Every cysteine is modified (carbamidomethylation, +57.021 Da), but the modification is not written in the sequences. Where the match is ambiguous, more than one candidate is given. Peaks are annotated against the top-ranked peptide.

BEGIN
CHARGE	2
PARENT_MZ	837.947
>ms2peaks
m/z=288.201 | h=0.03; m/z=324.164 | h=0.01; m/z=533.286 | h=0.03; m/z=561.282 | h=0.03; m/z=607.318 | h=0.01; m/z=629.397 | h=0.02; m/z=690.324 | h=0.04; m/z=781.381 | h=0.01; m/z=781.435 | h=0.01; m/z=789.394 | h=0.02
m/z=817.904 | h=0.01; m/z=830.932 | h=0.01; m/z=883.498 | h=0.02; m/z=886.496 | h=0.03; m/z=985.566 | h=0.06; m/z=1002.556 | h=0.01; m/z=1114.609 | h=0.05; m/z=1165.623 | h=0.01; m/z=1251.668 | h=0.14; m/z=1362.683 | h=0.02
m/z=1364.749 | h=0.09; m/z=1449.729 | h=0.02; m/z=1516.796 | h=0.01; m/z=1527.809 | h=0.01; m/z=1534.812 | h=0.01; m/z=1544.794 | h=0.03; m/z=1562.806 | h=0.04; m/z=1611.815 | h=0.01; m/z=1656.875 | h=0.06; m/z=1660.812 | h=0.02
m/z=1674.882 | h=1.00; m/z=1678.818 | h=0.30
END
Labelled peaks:
1674.882	prec
1251.668	y10
1364.749	y11
985.566	y8
1114.609	y9
690.324	b5
886.496	y7
288.201	y2
561.282	b4
533.286	a4
629.397	y5
789.394	b6
1527.809	y12
Interpretation: FYIHEVQELIDIR
Assignment confidence: 99%
PTMs: none; Elemental formula: C78H119N19O22; Theoretical neutral mass: 1673.8777 Da; Backbone bonds with an ion: 8 of 12; Protein's organism: Mus musculus; Neutral mass: 1673.879 Da; Stretches of unproven order: Q7-E8, L9-D11, I12-R13

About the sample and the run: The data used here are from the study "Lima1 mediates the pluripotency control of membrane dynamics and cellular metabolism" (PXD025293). Species of origin: Mus musculus. Recorded for this sample: treatment: proximity-dependent biotinylation of Lima1 interactors; extract: anti-biotin antibody enrichment of biotinylated peptides. Cleavage enzyme: trypsin. Tandem mass spectra were obtained on timsTOF Pro. Fragments with a clear isotope pattern were recalculated as singly charged ions.